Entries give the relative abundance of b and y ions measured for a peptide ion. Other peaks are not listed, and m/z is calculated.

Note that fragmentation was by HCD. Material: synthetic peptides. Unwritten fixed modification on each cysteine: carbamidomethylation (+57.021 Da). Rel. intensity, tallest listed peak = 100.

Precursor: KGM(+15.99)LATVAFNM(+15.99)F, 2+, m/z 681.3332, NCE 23
(166.086,4) (y1)
(313.122,32) (y2)
(333.159,4) (b3)
(394.720,3) (b8^2+)
(427.165,29) (y3)
(446.243,6) (b4)
(468.255,5) (b9^2+)
(517.280,14) (b5)
(525.276,25) (b10^2+)
(574.233,17) (y4)
(598.794,100) (b11^2+)
(618.328,10) (b6)
(645.270,20) (y5)
(717.396,41) (b7)
(744.339,6) (y6)
(788.433,47) (b8)
(845.386,5) (y7)
(916.423,2) (y8)
(935.502,39) (b9)
(1049.545,33) (b10)
(1196.580,3) (b11)

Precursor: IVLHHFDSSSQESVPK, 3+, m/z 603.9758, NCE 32
(147.113,9) (y1)
(213.160,28) (b2)
(244.166,100) (y2)
(300.684,1) (b5^2+)
(326.244,1) (b3)
(343.234,4) (y3)
(344.187,1) (y6^2+)
(374.219,1) (b6^2+)
(387.703,1) (y7^2+)
(430.266,8) (y4)
(431.732,11) (b7^2+)
(463.303,4) (b4)
(475.248,6) (b8^2+)
(518.764,3) (b9^2+)
(559.309,11) (y5)
(562.280,3) (b10^2+)
(600.362,7) (b5)
(605.783,1) (y11^2+)
(626.309,6) (b11^2+)
(674.312,31) (y12^2+)
(687.367,7) (y6)
(690.831,8) (b12^2+)
(734.347,8) (b13^2+)
(742.842,19) (y13^2+)
(747.430,3) (b6)
(774.399,13) (y7)
(783.881,1) (b14^2+)
(799.384,36) (y14^2+)
(848.918,22) (y15^2+)
(861.431,6) (y8)
(862.457,6) (b7)
(948.463,9) (y9)
(949.489,5) (b8)
(1036.521,2) (b9)
(1063.490,10) (y10)
(1123.553,1) (b10)
(1210.559,13) (y11)
(1251.612,1) (b11)
(1347.618,12) (y12)
(1380.654,1) (b12)

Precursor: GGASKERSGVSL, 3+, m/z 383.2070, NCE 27
(115.050,11) (b2)
(132.102,100) (y1)
(186.087,17) (b3)
(219.134,40) (y2)
(273.119,8) (b4)
(343.683,3) (b7^2+)
(387.199,3) (b8^2+)
(401.214,2) (b5)
(415.709,23) (b9^2+)
(438.251,5) (y8^2+)
(465.244,50) (b10^2+)
(481.767,5) (y9^2+)
(508.760,67) (b11^2+)
(517.285,3) (y10^2+)
(686.358,3) (b7)
(747.400,2) (y7)
(773.390,3) (b8)
(830.411,10) (b9)
(929.480,3) (b10)